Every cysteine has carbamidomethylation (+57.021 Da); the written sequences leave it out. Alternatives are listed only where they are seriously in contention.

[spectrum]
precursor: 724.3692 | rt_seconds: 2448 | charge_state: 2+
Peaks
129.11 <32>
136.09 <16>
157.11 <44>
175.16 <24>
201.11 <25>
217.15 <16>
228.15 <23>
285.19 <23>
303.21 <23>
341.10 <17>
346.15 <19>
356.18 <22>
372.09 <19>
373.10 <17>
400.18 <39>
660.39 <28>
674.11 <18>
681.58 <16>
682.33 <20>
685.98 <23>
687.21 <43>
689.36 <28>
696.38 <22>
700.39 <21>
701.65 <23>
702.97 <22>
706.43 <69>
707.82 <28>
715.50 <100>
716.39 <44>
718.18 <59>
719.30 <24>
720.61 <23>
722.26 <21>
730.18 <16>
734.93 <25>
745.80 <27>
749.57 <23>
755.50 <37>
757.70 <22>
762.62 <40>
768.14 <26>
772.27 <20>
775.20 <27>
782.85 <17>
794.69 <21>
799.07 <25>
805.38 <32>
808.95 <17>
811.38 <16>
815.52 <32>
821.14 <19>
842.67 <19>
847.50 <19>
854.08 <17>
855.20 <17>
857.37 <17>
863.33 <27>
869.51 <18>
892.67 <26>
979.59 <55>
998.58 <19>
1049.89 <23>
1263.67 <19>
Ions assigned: 129.11 (a1), 157.11 (y1-H2O), 175.16 (y1), 285.19 (y2-H2O), 303.21 (y2), 372.09 (a3), 400.18 (b3), 715.50 (prec-H2O(2+)), 722.26 (b7-H2O), 869.51 (b8), 998.58 (b9)
Peptide: RNELGGIEEFQR - 0.90
Modifications: none | Precursor error: +1.6 ppm | Bonds covered: 5 of 11 | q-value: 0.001 | Species: Toxoplasma gondii

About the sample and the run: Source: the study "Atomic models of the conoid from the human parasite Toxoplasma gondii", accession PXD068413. Taxonomy: Toxoplasma gondii. The digesting enzyme was trypsin. The experiment used Orbitrap Eclipse as its mass spectrometer. Low-resolution MS/MS; allow 0.5 m/z on fragment masses.